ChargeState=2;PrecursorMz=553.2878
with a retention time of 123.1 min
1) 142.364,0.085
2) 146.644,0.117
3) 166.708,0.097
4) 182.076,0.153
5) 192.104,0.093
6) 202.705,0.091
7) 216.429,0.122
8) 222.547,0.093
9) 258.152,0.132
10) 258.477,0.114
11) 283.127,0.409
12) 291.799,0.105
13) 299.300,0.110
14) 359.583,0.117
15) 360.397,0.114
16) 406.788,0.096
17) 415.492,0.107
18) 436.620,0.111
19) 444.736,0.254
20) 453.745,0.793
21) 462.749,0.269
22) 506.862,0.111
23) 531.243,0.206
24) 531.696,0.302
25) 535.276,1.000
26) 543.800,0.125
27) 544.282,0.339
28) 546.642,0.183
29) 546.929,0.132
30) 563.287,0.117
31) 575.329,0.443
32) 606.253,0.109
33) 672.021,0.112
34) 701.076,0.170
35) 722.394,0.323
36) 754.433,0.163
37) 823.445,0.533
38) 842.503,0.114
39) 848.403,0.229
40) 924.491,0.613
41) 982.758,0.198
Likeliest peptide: TRLGFFTTY
Match confidence: confident
Next best: nothing close
Modified residues: none
Molecular formula: C53H76N12O14
Calculated mass: 1104.5604 Da
Explained intensity: 47%
Bonds covered: 5 of 8
From protein: RRP12-like protein (RRP12, Q5JTH9)
Organism: Homo sapiens
Order taken from the database: T1-R2, L3-F5
Annotated peaks: 283.127 = y2 +TY, 531.243 = y4 +FT, 848.403 = y7 +LGF, 258.152 = b2 +TR, 575.329 = b5 +LGF, 722.394 = b6 +F, 823.445 = b7 +T, 924.491 = b8 +T, 462.749 = b8^2, 453.745 = b8-H2O^2, 544.282 = prec-H2O^2

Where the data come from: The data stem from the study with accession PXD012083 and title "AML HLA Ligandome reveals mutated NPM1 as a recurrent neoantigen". Source organism: Homo sapiens. Recorded for this sample: material: peripheral blood mononuclear cells; clinical group: acute myeloid leukemia; extract: HLA-bound peptides (immunoprecipitation). Which protease was used? None; the peptides were measured undigested. Tandem mass spectra were obtained by CID.